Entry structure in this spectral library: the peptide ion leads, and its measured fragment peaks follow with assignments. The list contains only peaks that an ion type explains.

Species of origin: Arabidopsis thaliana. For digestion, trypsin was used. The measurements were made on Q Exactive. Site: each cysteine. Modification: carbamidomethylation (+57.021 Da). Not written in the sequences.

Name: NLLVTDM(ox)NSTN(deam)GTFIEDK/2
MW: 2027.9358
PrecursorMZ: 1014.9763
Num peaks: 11
341.224 57 b3
391.177 19 y3
504.265 11 y4
651.336 16 y5
809.405 48 y7
924.438 39 y8
1025.473 26 y9
1112.518 13 y10
1226.552 20 y11
1525.672 35 b14
1589.664 100 y14
How sure: confident, 99%

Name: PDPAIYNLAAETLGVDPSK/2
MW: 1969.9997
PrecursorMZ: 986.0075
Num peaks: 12
381.170 31 b4
446.223 15 y4
494.257 10 b5
602.314 11 y6
816.454 9 y8
879.974 17 y17++
927.490 10 y9-H2O
1016.530 32 y10
1087.574 48 y11
1200.658 16 y12
1314.686 54 y13
1477.753 100 y14
How sure: confident, 99%

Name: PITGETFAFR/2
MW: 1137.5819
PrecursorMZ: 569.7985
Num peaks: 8
560.789 4 precursor-H2O++
641.345 8 y5
770.387 3 y6
827.403 19 y7
910.433 4 y8-H2O
928.453 100 y8
1023.517 2 y9-H2O
1041.535 20 y9
How sure: confident, 99%